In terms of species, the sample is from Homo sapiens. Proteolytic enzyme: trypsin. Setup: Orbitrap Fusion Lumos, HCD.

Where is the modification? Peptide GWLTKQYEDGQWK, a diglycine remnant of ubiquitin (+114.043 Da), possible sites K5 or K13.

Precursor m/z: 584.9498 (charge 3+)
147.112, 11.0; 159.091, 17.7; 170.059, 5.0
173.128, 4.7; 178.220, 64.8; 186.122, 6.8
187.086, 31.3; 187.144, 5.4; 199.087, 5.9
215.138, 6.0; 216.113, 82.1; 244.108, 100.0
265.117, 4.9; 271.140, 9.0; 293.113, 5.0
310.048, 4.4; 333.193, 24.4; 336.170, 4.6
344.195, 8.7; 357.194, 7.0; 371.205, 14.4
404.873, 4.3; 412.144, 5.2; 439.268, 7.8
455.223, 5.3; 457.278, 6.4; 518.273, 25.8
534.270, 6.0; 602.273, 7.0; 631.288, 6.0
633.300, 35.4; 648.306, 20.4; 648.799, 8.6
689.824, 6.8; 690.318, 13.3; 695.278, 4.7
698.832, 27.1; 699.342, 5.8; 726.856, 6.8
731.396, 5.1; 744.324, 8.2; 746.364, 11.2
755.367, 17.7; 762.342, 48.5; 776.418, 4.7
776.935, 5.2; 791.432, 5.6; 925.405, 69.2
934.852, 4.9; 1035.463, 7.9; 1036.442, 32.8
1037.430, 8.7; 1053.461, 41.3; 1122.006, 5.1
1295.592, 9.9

y6 at 762.342, y7 at 925.405 and y8 at 1053.461 can be explained by K5 but not by K13. The modified site is K5, giving GWLTK[GG]QYEDGQWK.

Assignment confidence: 99%
Peaks accounted for: y1 = 147.112 | imm W = 159.091 | internal-LT-CO = 187.144 | internal-LT = 215.138 | a2 = 216.113 | b2 = 244.108 | internal-YE-CO = 265.117 | internal-YE = 293.113 | y2 = 333.193 | internal-TK[GG] = 344.195 | b3 = 357.194 | internal-K[GG]Q = 371.205 | internal-LTK[GG]-H2O = 439.268 | internal-LTK[GG] = 457.278 | y4 = 518.273 | internal-K[GG]QY = 534.270 | y5 = 633.300 | y9^2 = 648.306 | y10-H2O^2 = 689.824 | y10-NH3^2 = 690.318 | y10^2 = 698.832 | y6-H2O = 744.324 | y11-H2O^2 = 746.364 | y11^2 = 755.367 | y6 = 762.342 | y7 = 925.405 | y8-H2O = 1035.463 | y8-NH3 = 1036.442 | y8 = 1053.461 | y9 = 1295.592